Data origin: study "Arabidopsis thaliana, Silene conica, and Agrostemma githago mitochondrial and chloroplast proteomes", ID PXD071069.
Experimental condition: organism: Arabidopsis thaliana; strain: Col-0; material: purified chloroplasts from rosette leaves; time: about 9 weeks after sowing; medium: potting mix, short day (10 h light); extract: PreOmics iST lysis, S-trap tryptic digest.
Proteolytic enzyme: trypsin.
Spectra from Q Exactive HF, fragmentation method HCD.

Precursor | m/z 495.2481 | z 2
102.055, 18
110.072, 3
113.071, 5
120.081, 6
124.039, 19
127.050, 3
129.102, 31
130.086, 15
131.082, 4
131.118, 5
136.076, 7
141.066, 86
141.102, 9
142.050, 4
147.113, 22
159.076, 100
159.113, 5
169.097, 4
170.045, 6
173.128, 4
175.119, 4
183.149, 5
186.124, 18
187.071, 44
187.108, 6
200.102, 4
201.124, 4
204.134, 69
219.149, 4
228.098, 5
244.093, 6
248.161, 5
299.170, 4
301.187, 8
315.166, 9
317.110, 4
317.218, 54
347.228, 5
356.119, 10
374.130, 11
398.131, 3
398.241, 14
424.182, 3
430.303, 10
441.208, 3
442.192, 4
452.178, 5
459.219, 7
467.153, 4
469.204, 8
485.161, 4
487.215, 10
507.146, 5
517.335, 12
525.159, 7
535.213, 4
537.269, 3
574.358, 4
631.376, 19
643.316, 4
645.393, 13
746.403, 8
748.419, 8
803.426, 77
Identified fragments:
| m/z | ion |
|---|---|
| 147.113 | y1+ +K |
| 204.134 | y2+ +G |
| 317.218 | y3+ +L |
| 430.303 | y4+ +I |
| 517.335 | y5+ +S |
| 631.376 | y6+ +N |
| 746.403 | y7+ +D |
| 803.426 | y8+ +G |
| 187.071 | b2+ +GE |
| 244.093 | b3+ +G |
| 129.102 | y1-H2O+ |
| 130.086 | y1-NH3+ |
| 186.124 | y2-H2O+ |
| 187.108 | y2-NH3+ |
| 159.076 | a2+ |
| 173.128 | internal SI-CO |
| 201.124 | internal SI |
| 315.166 | internal NSI |
| 317.110 | internal DNS |
| 374.130 | internal GDNS |
| 102.055 | immonium E |
Peptide: GEGDNSILGK (firm, 99%)
Modified residues: none | Calculated mass: 988.4825 Da | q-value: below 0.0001